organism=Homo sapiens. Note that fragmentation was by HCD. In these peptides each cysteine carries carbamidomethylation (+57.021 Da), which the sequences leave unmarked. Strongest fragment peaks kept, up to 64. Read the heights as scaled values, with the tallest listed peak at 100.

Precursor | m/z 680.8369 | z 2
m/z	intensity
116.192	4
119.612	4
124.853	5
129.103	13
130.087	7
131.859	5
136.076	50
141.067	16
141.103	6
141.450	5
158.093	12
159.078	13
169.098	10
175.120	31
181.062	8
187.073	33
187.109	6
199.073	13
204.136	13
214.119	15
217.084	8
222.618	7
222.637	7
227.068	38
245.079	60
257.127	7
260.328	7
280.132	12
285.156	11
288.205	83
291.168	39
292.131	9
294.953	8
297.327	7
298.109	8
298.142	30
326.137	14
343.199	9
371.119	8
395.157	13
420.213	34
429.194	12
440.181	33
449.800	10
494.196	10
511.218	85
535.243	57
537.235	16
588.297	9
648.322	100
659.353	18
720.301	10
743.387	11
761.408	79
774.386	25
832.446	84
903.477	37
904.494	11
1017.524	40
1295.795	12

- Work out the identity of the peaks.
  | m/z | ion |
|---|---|
| 204.136 | y2+ +GK |
| 291.168 | y3+ +S |
| 420.213 | y4+ +E |
| 535.243 | y5+ +D |
| 648.322 | y6+ +L |
| 761.408 | y7+ +I |
| 832.446 | y8+ +A |
| 903.477 | y9+ +A |
| 1017.524 | y10+ +N |
| 245.079 | b2+ +ED |
| 129.103 | y1-H2O+ |
| 130.087 | y1-NH3+ |
| 187.109 | y2-NH3+ |
| 743.387 | y7-H2O+ |
| 227.068 | b2-H2O+ |
| 326.137 | b3-H2O+ |
| 440.181 | b4-H2O+ |
| 511.218 | b5-H2O+ |
| 217.084 | a2+ |
| 214.119 | int VN |
| 257.127 | int NAA |
| 285.156 | int VNA |

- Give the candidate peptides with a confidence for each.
  EDVNAAILDESGK (prob. 0.99)

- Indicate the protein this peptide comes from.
  Protein disulfide-isomerase A4 (PDIA4, P13667), residues 472 to 484.

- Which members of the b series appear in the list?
  b2.

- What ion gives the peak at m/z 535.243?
  The peak at m/z 535.243 belongs to y5+, i.e. the last 5 residues (DESGK), charge 1+.